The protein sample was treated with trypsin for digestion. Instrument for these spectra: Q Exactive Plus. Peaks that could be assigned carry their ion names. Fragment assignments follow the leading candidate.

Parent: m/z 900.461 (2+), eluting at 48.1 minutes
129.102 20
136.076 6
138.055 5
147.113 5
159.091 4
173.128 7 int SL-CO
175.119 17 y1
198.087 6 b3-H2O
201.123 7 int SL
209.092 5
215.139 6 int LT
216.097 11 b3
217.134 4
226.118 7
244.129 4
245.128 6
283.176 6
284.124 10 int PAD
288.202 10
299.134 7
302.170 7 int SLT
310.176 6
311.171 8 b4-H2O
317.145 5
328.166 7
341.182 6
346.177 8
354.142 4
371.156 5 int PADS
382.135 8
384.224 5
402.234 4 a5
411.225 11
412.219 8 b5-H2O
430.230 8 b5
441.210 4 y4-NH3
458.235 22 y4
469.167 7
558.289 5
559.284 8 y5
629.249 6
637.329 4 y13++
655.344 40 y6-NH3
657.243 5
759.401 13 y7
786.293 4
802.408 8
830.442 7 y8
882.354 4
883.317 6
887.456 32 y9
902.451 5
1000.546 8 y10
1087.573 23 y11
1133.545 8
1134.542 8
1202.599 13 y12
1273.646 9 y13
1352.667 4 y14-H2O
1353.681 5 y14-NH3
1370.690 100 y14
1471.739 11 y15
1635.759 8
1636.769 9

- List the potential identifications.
  GASLTPADSLGASLTPADR, 0.99